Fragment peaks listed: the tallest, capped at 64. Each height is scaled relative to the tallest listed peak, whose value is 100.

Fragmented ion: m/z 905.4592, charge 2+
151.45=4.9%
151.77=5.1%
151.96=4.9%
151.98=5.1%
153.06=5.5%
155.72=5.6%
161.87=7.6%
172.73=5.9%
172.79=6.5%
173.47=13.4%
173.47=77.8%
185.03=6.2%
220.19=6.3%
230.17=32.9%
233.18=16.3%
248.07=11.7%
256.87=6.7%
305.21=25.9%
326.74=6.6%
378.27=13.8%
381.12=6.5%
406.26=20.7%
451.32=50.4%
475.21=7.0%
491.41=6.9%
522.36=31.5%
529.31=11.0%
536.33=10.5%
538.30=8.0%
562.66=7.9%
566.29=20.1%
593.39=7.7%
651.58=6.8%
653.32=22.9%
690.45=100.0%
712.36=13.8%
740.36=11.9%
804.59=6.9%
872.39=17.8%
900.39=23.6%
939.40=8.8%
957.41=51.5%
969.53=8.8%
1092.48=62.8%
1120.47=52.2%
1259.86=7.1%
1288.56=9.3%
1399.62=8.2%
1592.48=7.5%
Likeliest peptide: (itraq8)-TC(cam)SSC(cam)GYPAAK(itraq8), confident, 99%
PTMs: an iTRAQ 8-plex tag on the N-terminus, carbamidomethylation on C2, carbamidomethylation on C5 and an iTRAQ 8-plex tag on K11; Monoisotopic mass: 1808.9011 Da; Precursor mass error: +1.5 ppm; Bond coverage: 10 of 10; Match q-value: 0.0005; Taxon: Saccharomyces cerevisiae; Measured neutral mass: 1808.904 Da
Interpreted peaks:
* 248.07 = int C(cam)S
* 305.21 = whole tag
* 378.27 = a1
* 381.12 = int C(cam)GY
* 406.26 = b1
* 451.32 = y1
* 522.36 = y2
* 538.30 = a2
* 566.29 = b2
* 593.39 = y3
* 653.32 = b3
* 690.45 = y4
* 712.36 = a4
* 740.36 = b4
* 872.39 = a5
* 900.39 = b5
* 939.40 = b6-18
* 957.41 = b6
* 1092.48 = a7
* 1120.47 = b7
* 1288.56 = b9

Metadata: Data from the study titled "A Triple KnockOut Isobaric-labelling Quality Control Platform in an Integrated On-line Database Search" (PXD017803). Species of origin: Saccharomyces cerevisiae. Yeast digests labelled with TMTpro following the SL-TMT protocol; analysed on Orbitrap Fusion/Fusion Lumos by real-time search SPS-MS3 or high-resolution MS2. Enzymatic digestion was performed using trypsin. Fragmentation was carried out by HCD.